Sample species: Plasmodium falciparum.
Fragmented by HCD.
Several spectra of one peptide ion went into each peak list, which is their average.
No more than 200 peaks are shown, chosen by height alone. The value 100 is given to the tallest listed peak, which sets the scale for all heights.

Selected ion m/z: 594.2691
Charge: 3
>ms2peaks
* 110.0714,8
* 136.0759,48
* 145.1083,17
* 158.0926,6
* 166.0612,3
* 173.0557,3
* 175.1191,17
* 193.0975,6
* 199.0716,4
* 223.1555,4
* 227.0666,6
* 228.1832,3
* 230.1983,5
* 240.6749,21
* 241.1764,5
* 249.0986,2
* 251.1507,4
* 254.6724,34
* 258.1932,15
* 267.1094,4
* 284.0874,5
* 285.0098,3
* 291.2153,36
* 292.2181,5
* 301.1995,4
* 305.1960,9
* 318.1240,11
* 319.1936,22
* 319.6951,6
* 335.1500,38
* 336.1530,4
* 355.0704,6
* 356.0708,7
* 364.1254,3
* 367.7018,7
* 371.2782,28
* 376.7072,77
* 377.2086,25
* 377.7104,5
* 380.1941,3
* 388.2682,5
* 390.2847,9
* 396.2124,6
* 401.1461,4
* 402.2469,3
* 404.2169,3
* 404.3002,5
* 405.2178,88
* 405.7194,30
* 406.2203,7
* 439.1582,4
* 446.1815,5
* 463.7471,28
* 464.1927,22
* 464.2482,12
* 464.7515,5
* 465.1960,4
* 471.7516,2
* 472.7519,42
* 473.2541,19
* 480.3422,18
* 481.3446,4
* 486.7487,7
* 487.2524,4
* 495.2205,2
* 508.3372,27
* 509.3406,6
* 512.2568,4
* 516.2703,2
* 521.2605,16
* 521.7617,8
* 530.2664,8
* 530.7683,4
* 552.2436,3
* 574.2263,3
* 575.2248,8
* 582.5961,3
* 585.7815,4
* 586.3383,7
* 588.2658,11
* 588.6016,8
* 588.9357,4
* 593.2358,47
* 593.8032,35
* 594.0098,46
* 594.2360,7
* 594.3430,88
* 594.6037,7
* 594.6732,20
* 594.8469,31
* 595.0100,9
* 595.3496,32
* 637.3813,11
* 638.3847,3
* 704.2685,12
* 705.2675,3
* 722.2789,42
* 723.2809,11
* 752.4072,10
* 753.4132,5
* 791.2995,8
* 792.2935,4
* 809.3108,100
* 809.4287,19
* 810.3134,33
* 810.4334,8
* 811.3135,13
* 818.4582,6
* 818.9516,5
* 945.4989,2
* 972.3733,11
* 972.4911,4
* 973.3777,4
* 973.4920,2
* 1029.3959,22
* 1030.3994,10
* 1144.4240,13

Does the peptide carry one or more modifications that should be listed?
Yes, this peptide has an iTRAQ 4-plex tag on the N-terminus and carbamidomethylation on C12.

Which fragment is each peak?
- 175.1191: y1
- 335.1500: y2
- 464.1927: y3
- 722.2789: y5
- 809.3108: y6
- 972.3733: y7
- 1029.3959: y8
- 1144.4240: y9
- 258.1932: b1
- 371.2782: b2
- 508.3372: b3
- 254.6724: b3^2
- 637.3813: b4
- 319.1936: b4^2
- 752.4072: b5
- 376.7072: b5^2
- 809.4287: b6
- 405.2178: b6^2
- 972.4911: b7
- 486.7487: b7^2
- 530.2664: b8^2
- 158.0926: y1-NH3
- 318.1240: y2-NH3
- 446.1815: y3-H2O
- 575.2248: y4-H2O
- 704.2685: y5-H2O
- 791.2995: y6-H2O
- 367.7018: b5-H2O^2
- 396.2124: b6-H2O^2
- 521.2605: b8-H2O^2
- 585.7815: b9-H2O^2
- 230.1983: a1
- 480.3422: a3
- 588.2658: precursor-H2O^3
- 173.0557: DG internal
- 223.1555: IH-CO internal
- 249.0986: HE-H2O internal
- 251.1507: IH internal
- 267.1094: HE internal
- 380.1941: IHE internal
- 439.1582: HEDG internal
- 495.2205: IHED internal
- 110.0714: imm H
- 136.0759: imm Y
- 145.1083: intact tag
- 319.6951: b4^2 M+1
- 336.1530: y2 M+1
- 377.2086: b5^2 M+1
- 377.7104: b5^2 M+2
- 405.7194: b6^2 M+1
- 406.2203: b6^2 M+2
- 465.1960: y3 M+1
- 481.3446: a3 M+1
- 487.2524: b7^2 M+1
- 509.3406: b3 M+1
- 521.7617: b8-H2O^2 M+1
- 530.7683: b8^2 M+1
- 588.6016: precursor-H2O^3 M+1
- 588.9357: precursor-H2O^3 M+2
- 638.3847: b4 M+1
- 705.2675: y5-H2O M+1
- 723.2809: y5 M+1
- 753.4132: b5 M+1
- 792.2935: y6-H2O M+1
- 810.3134: y6 M+1
- 810.4334: b6 M+1
- 811.3135: y6 M+2
- 973.3777: y7 M+1
- 973.4920: b7 M+1
- 1030.3994: y8 M+1

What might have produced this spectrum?
[iTRAQ4plex]-IIHEDGYSEEEC[Carbamidomethyl]R
Confidence: 0.99

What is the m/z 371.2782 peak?
m/z 371.2782 represents b2, namely the first 2 residues (II), charge 1+.